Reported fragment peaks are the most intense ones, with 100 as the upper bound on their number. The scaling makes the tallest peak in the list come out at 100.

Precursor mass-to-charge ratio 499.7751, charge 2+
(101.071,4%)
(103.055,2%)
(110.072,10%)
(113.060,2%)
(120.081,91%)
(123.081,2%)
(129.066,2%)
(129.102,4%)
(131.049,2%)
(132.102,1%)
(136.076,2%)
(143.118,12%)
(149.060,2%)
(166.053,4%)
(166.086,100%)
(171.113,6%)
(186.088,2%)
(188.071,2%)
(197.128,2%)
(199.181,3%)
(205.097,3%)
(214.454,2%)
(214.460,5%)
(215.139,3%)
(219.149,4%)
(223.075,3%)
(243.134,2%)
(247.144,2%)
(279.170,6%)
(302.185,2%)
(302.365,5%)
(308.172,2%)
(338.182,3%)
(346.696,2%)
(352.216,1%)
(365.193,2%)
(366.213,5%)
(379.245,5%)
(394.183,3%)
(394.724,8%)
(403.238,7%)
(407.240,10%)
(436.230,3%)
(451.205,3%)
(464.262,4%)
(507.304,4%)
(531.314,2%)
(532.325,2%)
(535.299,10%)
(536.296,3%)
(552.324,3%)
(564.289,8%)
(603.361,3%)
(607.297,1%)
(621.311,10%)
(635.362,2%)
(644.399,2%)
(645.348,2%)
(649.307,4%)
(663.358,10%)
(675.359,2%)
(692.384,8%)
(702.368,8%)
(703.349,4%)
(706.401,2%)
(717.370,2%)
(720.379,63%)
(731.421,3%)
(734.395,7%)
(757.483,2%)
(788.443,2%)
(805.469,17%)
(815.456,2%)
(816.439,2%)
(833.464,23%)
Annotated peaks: y1 (166.086), y2 (279.170), b4 (407.240), b5 (464.262), b6 (535.299), b7 (663.358), b8 (720.379), b9 (833.464), b7-H2O (645.348), b8-H2O (702.368), b8-NH3 (703.349), b9-H2O (815.456), b9-NH3 (816.439), a2 (129.102), a4 (379.245), a6 (507.304), a7 (635.362), a8 (692.384), a9 (805.469), int GA (129.066), int GL-CO (143.118), int GL (171.113), int QG (186.088), int GLH (308.172), int GLHG (365.193), int HGAQ (394.183), immonium Q (101.071), immonium H (110.072), immonium F (120.081)
Proposed sequence: VGLHGAQGLF
Confidence: 99%
PTMs: none
Intensity explained: 74%
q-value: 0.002
Protein: Glutamate-1-semialdehyde 2,1-aminomutase (hemL, Q5ZVA6)
Protein positions: 245-254
Species: Legionella pneumophila
Measured neutral mass: 997.536 Da

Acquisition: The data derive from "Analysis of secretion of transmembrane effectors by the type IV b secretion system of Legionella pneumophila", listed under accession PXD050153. Material from Legionella pneumophila was analysed. Proteolysis was carried out with trypsin. The instrument in this experiment was Q Exactive; ions were fragmented by HCD.